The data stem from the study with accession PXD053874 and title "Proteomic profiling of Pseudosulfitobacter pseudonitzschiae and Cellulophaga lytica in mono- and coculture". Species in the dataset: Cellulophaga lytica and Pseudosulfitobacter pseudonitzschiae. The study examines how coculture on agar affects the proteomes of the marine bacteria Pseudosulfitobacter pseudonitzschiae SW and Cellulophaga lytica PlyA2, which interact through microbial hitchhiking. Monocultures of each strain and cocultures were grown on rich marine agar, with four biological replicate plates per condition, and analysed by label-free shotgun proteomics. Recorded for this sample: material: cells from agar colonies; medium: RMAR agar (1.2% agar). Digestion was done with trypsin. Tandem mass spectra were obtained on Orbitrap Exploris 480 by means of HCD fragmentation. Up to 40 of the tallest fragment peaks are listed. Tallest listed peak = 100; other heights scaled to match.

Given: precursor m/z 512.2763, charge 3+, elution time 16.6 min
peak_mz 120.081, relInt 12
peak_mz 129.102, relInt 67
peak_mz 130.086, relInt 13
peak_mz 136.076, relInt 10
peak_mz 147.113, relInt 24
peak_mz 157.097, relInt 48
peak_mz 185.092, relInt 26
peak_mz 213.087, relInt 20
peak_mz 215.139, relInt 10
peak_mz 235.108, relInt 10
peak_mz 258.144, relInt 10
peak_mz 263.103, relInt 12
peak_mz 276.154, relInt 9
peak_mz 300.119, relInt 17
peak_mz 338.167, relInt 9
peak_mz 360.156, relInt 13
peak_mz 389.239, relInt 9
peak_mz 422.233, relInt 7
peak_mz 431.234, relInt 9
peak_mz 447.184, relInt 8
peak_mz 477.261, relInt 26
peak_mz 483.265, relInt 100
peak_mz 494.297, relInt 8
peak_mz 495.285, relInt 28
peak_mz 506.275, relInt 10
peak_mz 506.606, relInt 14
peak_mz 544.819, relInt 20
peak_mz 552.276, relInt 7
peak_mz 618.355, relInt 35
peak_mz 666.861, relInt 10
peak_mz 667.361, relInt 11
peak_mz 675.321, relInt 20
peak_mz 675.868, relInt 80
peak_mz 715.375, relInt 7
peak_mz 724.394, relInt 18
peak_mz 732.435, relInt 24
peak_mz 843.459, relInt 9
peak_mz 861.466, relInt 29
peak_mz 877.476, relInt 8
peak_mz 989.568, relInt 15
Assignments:
  147.113 y1 +K
  276.154 y2 +E
  389.239 y3 +I
  861.466 y8
  431.234 y8^2
  989.568 y9 +K
  495.285 y9^2
  544.819 y10^2 +V
  618.355 y11^2 +F
  675.868 y12^2 +D
  724.394 y13^2 +P
  483.265 y13^3
  185.092 b2 +SP
  300.119 b3 +D
  447.184 b4 +F
  129.102 y1-H2O
  130.086 y1-NH3
  258.144 y2-H2O
  843.459 y8-H2O
  422.233 y8-H2O^2
  666.861 y12-H2O^2
  667.361 y12-NH3^2
  157.097 a2
  506.275 precursor-H2O^3
  213.087 internal PD
  235.108 internal DF-CO
  263.103 internal DF
  360.156 internal PDF
  120.081 F immonium
  506.606 precursor-H2O^3+i
Match: SPDFVKEGSAKIEK
How sure: 0.99
Alternative assignments: none found
Modified residues: none
Calculated mass: 1533.8039 Da
Precursor mass error: +2.1 ppm
Matched intensity: 84%
Cleavages seen: 9 of 13
From protein: ParB-like partition protein (Celly_0248, F0RH45)
Protein's organism: Cellulophaga lytica
Precursor neutral mass: 1533.807 Da
Order not shown by the fragments: E7-K11